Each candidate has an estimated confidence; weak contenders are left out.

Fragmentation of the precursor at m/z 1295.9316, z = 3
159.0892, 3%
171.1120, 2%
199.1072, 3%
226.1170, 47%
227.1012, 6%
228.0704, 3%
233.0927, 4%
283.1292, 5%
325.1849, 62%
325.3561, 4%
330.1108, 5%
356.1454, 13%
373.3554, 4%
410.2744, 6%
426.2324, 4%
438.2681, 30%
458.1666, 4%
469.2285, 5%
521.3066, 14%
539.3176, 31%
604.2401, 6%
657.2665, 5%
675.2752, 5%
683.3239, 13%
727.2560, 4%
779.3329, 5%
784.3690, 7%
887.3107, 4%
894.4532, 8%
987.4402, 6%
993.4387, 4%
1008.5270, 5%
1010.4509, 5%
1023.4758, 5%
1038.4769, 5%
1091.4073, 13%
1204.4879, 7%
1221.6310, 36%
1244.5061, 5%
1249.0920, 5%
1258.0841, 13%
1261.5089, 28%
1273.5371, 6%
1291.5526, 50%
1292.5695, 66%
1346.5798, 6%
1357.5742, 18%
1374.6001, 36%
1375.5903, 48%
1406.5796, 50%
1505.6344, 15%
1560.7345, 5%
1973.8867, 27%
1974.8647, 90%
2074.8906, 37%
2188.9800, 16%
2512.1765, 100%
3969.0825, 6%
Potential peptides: {"EAM(ox)QQADDWLGIPQVITPEEIVDPNVDEHSVMTY": "high"}
Mods: oxidation on M3
Elemental formula: C169H257N41O60S2
Monoisotopic mass: 3884.7761 Da
Error: -0.8 ppm
Intensity explained: 64%
Protein: Filamin-A (FLNA, P21333)
Residues: 227-260
Species: Homo sapiens
Peak annotations: {"159.0892": "Imm-W", "171.1120": "int LG", "199.1072": "int TP", "226.1170": "int PQ", "227.1012": "int PE", "233.0927": "int MT", "283.1292": "y2", "325.1849": "int PQV", "330.1108": "b3-18", "356.1454": "int PEE", "438.2681": "int IPQV", "458.1666": "b4-18", "469.2285": "int PEEI", "539.3176": "int PQVIT", "604.2401": "b5", "657.2665": "b6-18", "675.2752": "b6", "683.3239": "int PEEIVD", "887.3107": "b8-18", "987.4402": "y17^2", "1091.4073": "b9", "1204.4879": "b10", "1244.5061": "b11-17", "1261.5089": "b11", "1273.5371": "y11-18", "1291.5526": "y11", "1357.5742": "b12-17", "1374.6001": "b12", "1406.5796": "y12", "1505.6344": "y13", "1973.8867": "y17", "2074.8906": "y18", "2512.1765": "y22"}

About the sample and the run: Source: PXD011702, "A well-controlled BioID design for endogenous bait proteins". The sample was prepared from Homo sapiens. The sample: strain: HCT116; material: cells; treatment: doxorubicin and biotin; dose: doxorubicin 1 µM; biotin 50 µM; time: 24 h; medium: McCoy's 5A with dialyzed FBS; extract: streptavidin enrichment of biotinylated proteins. Digestion was done with trypsin. For these measurements the instrument was Q Exactive. Charge deconvolution was applied to those fragments whose charge was readable.